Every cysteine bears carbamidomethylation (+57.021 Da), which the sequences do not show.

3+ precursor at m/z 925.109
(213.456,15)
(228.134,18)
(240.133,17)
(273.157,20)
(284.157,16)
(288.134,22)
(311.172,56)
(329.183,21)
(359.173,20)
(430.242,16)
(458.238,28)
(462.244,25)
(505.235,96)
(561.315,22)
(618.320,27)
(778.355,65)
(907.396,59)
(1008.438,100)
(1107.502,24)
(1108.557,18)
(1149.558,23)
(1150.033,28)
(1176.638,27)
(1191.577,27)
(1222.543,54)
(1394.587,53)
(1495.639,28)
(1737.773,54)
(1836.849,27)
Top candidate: AVGTFPGGIHVELTGDDVTECLGGSER
Est. probability: 0.99
Matched intensity: 77%
From protein: Phospho-2-dehydro-3-deoxyheptonate aldolase (F6W70_10415, A0A4Y4B7J5)
Residues: 383-409
Neutral mass: 2772.305 Da
Order not shown by the fragments: A1-G3, P6-H10, E12-L13, G15-D16, G23-R27
Peak identities:
(213.456,15) [none]
(228.134,18) [b3]
(240.133,17) [none]
(273.157,20) [none]
(284.157,16) [none]
(288.134,22) [none]
(311.172,56) [b4-H2O]
(329.183,21) [b4]
(359.173,20) [int. FPGG]
(430.242,16) [none]
(458.238,28) [b5-H2O]
(462.244,25) [none]
(505.235,96) [y5]
(561.315,22) [int. PGGIHV]
(618.320,27) [y6]
(778.355,65) [y7]
(907.396,59) [y8]
(1008.438,100) [y9]
(1107.502,24) [y10]
(1108.557,18) [none]
(1149.558,23) [y22²⁺]
(1150.033,28) [none]
(1176.638,27) [none]
(1191.577,27) [none]
(1222.543,54) [y11]
(1394.587,53) [y13]
(1495.639,28) [y14]
(1737.773,54) [y16]
(1836.849,27) [y17]

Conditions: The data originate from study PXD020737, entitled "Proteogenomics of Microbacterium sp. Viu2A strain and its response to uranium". The sample was taken from Microbacterium sp. The sample: strain: Viu2A. Digestion of the proteins employed trypsin. Acquisition was done on Q Exactive HF.